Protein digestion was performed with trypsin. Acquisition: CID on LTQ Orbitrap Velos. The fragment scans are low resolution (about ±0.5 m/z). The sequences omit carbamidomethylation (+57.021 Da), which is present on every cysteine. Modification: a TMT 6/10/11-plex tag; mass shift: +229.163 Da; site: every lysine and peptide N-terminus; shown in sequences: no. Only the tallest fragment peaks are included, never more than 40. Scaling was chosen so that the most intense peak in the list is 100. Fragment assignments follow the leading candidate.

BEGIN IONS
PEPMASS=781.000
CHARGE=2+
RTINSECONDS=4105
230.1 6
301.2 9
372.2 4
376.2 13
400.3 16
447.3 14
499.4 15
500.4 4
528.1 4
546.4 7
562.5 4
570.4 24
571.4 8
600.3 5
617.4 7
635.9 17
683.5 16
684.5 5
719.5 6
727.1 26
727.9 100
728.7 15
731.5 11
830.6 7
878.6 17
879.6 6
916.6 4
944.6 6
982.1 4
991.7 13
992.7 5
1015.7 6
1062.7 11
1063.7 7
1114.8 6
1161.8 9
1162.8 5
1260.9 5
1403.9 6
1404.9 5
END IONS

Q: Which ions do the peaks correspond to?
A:
- 376.2: y1 +K
- 447.3: y2 +A
- 546.4: y3 +V
- 617.4: y4 +A
- 731.5: y5 +N
- 878.6: y6 +F
- 991.7: y7 +L
- 1062.7: y8 +A
- 1161.8: y9 +V
- 1260.9: y10 +V
- 301.2: b1 +A
- 400.3: b2 +V
- 499.4: b3 +V
- 570.4: b4 +A
- 683.5: b5 +L
- 830.6: b6 +F
- 944.6: b7 +N
- 1015.7: b8 +A
- 1114.8: b9 +V
- 372.2: a2
- 916.6: a7
- 500.4: b3 13C
- 571.4: b4 13C
- 684.5: b5 13C
- 879.6: y6 13C
- 992.7: y7 13C
- 1063.7: y8 13C
- 1162.8: y9 13C

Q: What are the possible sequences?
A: {"AVVALFNAVAK": "99%"}

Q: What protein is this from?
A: Uncharacterized protein (PCAL00307_LOCUS9955, A0A6S8UDC6), residues 80 to 90.

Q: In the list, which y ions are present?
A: y1, y2, y3, y4, y5, y6, y7, y8, y9 and y10.

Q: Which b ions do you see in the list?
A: b1, b2, b3, b4, b5, b6, b7, b8 and b9.